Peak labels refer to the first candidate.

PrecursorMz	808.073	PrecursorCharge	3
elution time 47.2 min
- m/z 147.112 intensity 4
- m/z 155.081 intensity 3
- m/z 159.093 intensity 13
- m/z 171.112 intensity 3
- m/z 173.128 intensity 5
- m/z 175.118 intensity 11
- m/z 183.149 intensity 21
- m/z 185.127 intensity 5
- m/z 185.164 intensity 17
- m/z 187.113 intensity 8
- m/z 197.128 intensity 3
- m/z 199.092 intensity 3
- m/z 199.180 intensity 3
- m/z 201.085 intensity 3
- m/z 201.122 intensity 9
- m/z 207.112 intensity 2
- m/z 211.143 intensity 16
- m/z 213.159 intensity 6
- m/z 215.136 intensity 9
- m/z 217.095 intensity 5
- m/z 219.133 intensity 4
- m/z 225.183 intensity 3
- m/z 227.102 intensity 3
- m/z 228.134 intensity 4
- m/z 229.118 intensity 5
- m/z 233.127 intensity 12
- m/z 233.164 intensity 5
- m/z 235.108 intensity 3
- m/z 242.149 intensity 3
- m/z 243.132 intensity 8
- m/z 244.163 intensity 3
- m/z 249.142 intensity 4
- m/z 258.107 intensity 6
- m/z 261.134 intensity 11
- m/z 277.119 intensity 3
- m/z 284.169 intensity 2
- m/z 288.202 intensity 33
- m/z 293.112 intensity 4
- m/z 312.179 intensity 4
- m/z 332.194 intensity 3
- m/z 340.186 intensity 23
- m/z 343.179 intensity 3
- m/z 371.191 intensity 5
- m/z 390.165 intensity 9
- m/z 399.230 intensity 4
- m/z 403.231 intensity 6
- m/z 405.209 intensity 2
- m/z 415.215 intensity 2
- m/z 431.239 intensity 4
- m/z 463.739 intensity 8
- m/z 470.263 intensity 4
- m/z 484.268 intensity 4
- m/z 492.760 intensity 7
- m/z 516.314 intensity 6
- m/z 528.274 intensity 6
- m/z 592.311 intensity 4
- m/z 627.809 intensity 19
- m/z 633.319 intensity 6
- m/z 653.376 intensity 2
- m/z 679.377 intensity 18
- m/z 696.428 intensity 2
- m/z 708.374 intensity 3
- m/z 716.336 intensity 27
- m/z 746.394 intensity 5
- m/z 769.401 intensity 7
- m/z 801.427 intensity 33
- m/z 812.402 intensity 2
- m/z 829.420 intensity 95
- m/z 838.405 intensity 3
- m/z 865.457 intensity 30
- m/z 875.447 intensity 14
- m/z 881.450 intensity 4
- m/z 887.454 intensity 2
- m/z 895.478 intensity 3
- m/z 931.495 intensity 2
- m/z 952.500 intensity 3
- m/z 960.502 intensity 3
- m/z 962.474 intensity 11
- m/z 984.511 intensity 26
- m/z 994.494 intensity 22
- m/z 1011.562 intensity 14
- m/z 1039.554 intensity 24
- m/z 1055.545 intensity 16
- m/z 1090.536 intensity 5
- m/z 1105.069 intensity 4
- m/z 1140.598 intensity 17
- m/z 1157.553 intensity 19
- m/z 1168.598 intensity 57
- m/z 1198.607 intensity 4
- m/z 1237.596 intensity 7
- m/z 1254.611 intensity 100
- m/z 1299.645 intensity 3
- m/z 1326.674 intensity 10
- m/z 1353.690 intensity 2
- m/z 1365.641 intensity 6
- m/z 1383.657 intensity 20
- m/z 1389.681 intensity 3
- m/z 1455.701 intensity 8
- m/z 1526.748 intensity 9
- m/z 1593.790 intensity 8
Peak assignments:
| m/z | ion |
|---|---|
| 175.118 | y1 |
| 288.202 | y2 |
| 403.231 | y3 |
| 516.314 | y4 |
| 679.377 | y5 |
| 340.186 | y5²⁺ |
| 865.457 | y6 |
| 994.494 | y7 |
| 1157.553 | y8 |
| 1254.611 | y9 |
| 627.809 | y9²⁺ |
| 1383.657 | y10 |
| 1593.790 | y12 |
| 399.230 | b3 |
| 528.274 | b4 |
| 716.336 | b6 |
| 829.420 | b7 |
| 415.215 | b7²⁺ |
| 463.739 | b8²⁺ |
| 1039.554 | b9 |
| 1168.598 | b10 |
| 1237.596 | y9-NH3 |
| 1365.641 | y10-H2O |
| 812.402 | b7-NH3 |
| 801.427 | a7 |
| 1011.562 | a9 |
| 1140.598 | a10 |
| 171.112 | internal GL |
| 183.149 | internal LP-CO |
| 201.122 | internal LD-CO |
| 211.143 | internal LP |
| 215.136 | internal IE-CO |
| 227.102 | internal EP |
| 229.118 | internal LD |
| 243.132 | internal IE |
| 293.112 | internal YE |
| 390.165 | internal EPY |
| 159.093 | imm(W) |
First choice: RIEEMGLPIEPYEWYLDLR (secure, 99%)
PTMs: none | Bonds covered: 15 of 18 | Residues whose order the peaks leave open: R1-E3, M5-G6

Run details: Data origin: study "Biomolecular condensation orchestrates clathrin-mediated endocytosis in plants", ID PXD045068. The biological material was derived from Arabidopsis thaliana. The sample: strain: PSB-D; material: cell suspension culture. The proteins underwent trypsin digestion. These spectra were measured on Q Exactive.